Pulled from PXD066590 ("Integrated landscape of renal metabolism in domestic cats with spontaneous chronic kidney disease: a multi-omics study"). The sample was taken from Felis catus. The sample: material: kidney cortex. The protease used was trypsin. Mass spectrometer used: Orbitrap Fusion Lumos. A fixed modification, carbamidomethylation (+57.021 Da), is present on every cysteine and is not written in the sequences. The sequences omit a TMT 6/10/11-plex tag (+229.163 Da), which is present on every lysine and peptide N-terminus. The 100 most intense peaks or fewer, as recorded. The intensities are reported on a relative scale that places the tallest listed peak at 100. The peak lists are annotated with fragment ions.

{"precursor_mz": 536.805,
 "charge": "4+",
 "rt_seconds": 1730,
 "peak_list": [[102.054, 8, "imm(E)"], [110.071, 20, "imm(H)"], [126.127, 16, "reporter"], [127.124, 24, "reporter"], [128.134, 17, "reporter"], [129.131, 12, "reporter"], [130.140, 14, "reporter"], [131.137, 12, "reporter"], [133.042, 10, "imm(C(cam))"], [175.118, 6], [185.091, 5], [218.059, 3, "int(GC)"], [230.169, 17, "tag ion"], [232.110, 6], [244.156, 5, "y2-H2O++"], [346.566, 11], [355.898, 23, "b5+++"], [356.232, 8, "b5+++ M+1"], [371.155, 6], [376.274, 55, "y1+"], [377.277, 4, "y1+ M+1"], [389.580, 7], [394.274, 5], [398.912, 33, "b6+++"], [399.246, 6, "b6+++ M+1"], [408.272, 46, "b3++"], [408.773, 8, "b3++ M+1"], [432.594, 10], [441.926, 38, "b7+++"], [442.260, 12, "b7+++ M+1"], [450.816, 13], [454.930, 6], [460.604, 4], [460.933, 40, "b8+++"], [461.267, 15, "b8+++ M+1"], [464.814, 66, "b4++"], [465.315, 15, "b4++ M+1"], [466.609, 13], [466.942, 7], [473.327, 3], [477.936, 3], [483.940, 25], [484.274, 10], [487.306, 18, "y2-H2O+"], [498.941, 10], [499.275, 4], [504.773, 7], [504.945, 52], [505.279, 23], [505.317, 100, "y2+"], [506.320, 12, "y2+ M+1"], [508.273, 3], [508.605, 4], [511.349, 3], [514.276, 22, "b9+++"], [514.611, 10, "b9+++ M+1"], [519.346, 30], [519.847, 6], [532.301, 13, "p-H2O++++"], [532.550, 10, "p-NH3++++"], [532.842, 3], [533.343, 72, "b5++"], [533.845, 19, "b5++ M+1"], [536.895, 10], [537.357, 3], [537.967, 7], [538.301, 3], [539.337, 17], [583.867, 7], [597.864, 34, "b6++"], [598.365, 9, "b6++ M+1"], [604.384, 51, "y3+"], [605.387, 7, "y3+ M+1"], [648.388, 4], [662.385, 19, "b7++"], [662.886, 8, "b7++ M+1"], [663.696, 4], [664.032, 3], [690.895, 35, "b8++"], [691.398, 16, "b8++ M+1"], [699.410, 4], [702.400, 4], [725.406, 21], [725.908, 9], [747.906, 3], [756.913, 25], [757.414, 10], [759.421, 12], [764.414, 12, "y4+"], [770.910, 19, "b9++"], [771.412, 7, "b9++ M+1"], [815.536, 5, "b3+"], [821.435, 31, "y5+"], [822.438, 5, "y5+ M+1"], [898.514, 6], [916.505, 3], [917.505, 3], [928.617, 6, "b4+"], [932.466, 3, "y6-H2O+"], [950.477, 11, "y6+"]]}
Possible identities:
1. VKEIHEEGCVEK [almost certain]
Formula: C85[13C]12H161N20[15N]3O28S | Share of listed intensity explained: 71% | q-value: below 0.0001 | Species: Felis catus | Observed mass: 2143.191 Da | Residues whose order the peaks leave open: V1-E3